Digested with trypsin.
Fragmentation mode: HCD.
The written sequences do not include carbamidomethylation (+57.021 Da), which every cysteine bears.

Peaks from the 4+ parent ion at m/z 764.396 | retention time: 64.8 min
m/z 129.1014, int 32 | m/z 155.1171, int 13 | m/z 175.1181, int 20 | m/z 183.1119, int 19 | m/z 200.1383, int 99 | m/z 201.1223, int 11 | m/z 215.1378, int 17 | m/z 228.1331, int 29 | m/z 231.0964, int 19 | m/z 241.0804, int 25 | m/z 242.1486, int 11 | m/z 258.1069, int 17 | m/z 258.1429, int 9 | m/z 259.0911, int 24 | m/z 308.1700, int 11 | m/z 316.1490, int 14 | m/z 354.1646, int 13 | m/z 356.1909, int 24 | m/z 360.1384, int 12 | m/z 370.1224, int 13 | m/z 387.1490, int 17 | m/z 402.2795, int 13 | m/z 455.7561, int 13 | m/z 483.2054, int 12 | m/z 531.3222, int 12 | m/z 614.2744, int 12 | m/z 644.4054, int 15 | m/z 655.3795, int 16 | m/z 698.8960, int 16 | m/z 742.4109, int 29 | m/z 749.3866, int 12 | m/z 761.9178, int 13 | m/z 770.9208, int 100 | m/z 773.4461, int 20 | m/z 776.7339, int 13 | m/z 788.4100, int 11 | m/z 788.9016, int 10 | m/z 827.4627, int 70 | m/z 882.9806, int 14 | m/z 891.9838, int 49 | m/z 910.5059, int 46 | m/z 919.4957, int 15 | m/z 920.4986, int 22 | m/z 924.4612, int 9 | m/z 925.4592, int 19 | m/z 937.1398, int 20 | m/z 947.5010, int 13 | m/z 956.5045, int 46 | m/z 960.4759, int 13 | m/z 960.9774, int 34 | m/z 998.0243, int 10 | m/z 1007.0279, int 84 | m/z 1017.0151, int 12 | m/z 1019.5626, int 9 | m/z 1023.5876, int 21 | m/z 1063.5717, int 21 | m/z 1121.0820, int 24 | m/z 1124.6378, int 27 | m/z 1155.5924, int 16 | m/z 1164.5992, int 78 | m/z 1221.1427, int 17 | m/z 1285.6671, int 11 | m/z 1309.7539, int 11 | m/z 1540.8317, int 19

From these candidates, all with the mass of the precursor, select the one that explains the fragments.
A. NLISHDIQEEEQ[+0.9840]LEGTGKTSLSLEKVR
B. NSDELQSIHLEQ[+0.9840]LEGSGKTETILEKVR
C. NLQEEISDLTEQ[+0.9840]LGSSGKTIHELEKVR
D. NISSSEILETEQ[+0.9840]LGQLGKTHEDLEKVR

C - NLQEEISDLTEQ[+0.9840]LGSSGKTIHELEKVR.

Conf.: confident
What each peak is: 770.92 -> y14(2+); 200.14 -> a2; 1007.03 -> y18(2+); 1164.60 -> y21(2+); 827.46 -> y15(2+); 891.98 -> y16(2+); 910.51 -> y7; 956.50 -> y17(2+); 742.41 -> y13(2+); 228.13 -> b2; 1124.64 -> y9; 241.08 -> internal EE-18; 259.09 -> internal EE; 356.19 -> b3; 1121.08 -> y20(2+); 1023.59 -> y8; 1063.57 -> y19(2+); 175.12 -> y1; 773.45 -> y6; 231.10 -> internal TE; 1540.83 -> y14; 183.11 -> internal IS-18; 258.11 -> internal QE; 1221.14 -> y22(2+); 215.14 -> internal LT; 387.15 -> internal QEE; 698.90 -> y12(2+); 1155.59 -> y21-18(2+); 655.38 -> y11(2+); 644.41 -> y5; 882.98 -> y16-18(2+); 316.15 -> internal ISD; 455.76 -> y7(2+); 947.50 -> y17-18(2+); 402.28 -> y3; 761.92 -> y14-18(2+); 776.73 -> y21(3+); 360.14 -> internal TEQ[+0.9840]; 531.32 -> y4; 614.27 -> b5; 201.12 -> internal IS; 1285.67 -> y23(2+); 1309.75 -> y11; 242.15 -> internal LQ; 998.02 -> y18-18(2+); 258.14 -> internal EK